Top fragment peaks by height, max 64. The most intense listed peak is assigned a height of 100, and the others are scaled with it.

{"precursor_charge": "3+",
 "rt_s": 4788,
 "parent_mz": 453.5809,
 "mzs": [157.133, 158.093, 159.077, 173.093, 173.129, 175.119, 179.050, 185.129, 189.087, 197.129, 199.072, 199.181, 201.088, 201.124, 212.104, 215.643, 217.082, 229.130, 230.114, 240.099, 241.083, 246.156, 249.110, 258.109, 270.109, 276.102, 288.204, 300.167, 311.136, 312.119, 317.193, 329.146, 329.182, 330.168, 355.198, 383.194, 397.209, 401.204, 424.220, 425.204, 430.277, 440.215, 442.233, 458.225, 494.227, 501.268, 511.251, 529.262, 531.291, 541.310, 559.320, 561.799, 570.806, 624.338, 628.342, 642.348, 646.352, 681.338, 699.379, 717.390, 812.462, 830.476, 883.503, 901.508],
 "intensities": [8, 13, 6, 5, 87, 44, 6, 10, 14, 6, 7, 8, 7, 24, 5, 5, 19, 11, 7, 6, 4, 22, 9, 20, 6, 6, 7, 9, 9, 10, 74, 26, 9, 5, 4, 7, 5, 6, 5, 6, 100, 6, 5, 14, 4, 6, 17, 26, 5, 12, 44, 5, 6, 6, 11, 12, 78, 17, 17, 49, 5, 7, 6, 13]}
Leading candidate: SLQEALASELAAR
Assignment confidence: 0.99
PTMs: none
Elemental formula: C57H99N17O21
Monoisotopic mass: 1357.7201 Da
Share of listed intensity explained: 88%
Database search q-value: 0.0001
Protein match: ATP synthase gamma chain, chloroplastic (ATPC, P12113)
Neutral mass: 1357.721 Da
Stretches of unproven order: S1-L2
Assignments:
430.28: y4
173.13: a2
646.35: y6
317.19: y3
717.39: y7
175.12: y1
559.32: y5
329.15: internal QEA
529.26: b5
201.12: b2
246.16: y2
258.11: internal QE
217.08: internal SE
511.25: b5-H2O
699.38: y7-H2O
458.23: b4
189.09: internal SE-CO
158.09: y1-NH3
901.51: y9
541.31: y5-H2O
642.35: b6
628.34: y6-H2O
229.13: y2-NH3
185.13: internal AL
300.17: y3-NH3
311.14: internal QEA-H2O
329.18: b3
157.13: internal AL-CO
830.48: y8
199.07: internal SE-H2O
230.11: internal QE-CO
201.09: internal EA
570.81: y11-H2O^2
501.27: a5
240.10: internal QE-H2O
883.50: y9-H2O
401.20: internal LASE
159.08: internal AS
440.22: b4-H2O
624.34: b6-H2O
442.23: internal LQEA
215.64: y4^2
330.17: internal SEL
812.46: y8-H2O
173.09: internal EA-CO

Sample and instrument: The sample was sourced from Chlamydomonas reinhardtii. The study examines how the LHC-like protein LHL4, induced by UV-B and blue light photoreceptor signalling in Chlamydomonas reinhardtii, protects photosystem II under light stress. Crosslinking mass spectrometry was applied to LHL4-containing blue native gel bands from thylakoids to map its interaction with monomeric photosystem II core complexes. Mildly lysed cells crosslinked with DMTMM, thylakoids purified and separated by BN-PAGE; LHL4 bands excised, re-crosslinked, in-gel digested; 180 min LC gradient, Orbitrap Exploris 480, stepped HCD, charge 3-8. Digestion was done with trypsin. MS instrument: Orbitrap Exploris 480.